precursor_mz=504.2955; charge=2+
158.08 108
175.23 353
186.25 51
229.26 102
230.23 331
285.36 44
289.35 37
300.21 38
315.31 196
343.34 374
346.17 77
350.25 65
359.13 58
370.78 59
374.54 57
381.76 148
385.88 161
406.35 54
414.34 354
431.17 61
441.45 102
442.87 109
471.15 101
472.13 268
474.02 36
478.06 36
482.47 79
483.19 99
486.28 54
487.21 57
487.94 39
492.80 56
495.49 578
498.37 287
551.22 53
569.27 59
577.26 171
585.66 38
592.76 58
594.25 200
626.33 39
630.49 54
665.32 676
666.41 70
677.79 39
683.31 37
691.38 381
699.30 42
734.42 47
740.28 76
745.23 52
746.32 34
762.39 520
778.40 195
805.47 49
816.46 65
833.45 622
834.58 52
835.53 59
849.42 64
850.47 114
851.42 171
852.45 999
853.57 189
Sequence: (tmt)-IAYNAAR
Estimated confidence: near certain, 99%
Monoisotopic mass: 1006.5763 Da; Precursor error: +0.2 ppm; Intensity explained: 50%; Species: Paratrimastix pyriformis; Precursor neutral mass: 1006.576 Da; Residues whose order the peaks leave open: none
Fragment ions: 175.23: y1; 431.17: y4; 594.25: y5; 665.32: y6; 343.34: b1; 414.34: b2; 691.38: b4; 762.39: b5; 833.45: b6; 158.08: y1-NH3; 300.21: y3-NH3; 816.46: b6-NH3; 315.31: a1; 734.42: a5; 805.47: a6; 577.26: b3 or y5-NH3; 495.49: precursor-H2O^2+; 666.41: y6 iso1; 834.58: b6 iso1

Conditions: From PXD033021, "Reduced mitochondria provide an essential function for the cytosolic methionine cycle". The sample under study is from Paratrimastix pyriformis. The sample: material: cells; tmt channels: differential centrifugation subcellular fractions (LOPIT). Digestion of the proteins employed trypsin. The mass spectrometer used was Orbitrap Fusion, with CID as the fragmentation method. The fragment scans are low resolution (about ±0.5 m/z).